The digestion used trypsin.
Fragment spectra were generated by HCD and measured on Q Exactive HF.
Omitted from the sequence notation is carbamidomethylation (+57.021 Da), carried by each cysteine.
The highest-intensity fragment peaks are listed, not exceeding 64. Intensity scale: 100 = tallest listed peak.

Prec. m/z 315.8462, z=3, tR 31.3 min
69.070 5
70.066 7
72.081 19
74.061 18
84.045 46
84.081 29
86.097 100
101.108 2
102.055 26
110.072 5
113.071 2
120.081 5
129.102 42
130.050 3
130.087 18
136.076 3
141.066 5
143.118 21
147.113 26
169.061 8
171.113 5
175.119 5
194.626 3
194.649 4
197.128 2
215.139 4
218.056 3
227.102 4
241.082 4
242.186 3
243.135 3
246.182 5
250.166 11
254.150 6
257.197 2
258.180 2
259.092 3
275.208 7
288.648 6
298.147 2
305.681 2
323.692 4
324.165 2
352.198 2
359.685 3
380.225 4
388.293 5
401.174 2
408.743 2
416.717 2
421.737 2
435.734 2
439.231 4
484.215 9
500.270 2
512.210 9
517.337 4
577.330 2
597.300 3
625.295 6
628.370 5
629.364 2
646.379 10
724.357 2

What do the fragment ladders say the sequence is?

The precursor is at m/z 315.8462, its charge is 3+, and its neutral mass is 944.517 Da.

Reading the y ions from the C-terminus, with water plus a proton (19.018) as the start:
y1 147.113: +128.095 = K
y2 275.208: +128.095 = K
y3 388.293: +113.085 = L/I
y4 517.337: +129.044 = E
y5 646.379: +129.042 = E
Difference between MH+ and the last y ion: 299.15 = maybe L/I + W; order not shown

So far the sequence reads [299.15 Da]EELKK, with masses in place of the unread parts. Read L as L or I.

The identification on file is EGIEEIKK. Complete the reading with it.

Gap 299.15 -> EGI (299.148)
Its calculated mass is 944.518 Da, and the precursor gives 944.517.

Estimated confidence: 99%
Interpreted peaks: 74.061 (y1^2+); 84.045 (Imm-E-H2O); 84.081 (Imm-K-NH3); 86.097 (Imm-L/I); 101.108 (Imm-K); 102.055 (a1); 129.102 (y1-H2O); 130.087 (y1-NH3); 143.118 (int GI-CO); 147.113 (y1); 169.061 (b2-H2O); 171.113 (int GI); 194.649 (y3^2+); 215.139 (int IE-CO); 241.082 (int EE-H2O); 242.186 (int IK); 243.135 (int IE); 250.166 (y4-H2O^2+); 257.197 (y2-H2O); 258.180 (y2-NH3); 259.092 (int EE); 275.208 (y2); 323.692 (y5^2+); 388.293 (y3); 408.743 (y7^2+); 500.270 (int EEIK); 517.337 (y4); 628.370 (y5-H2O); 646.379 (y5)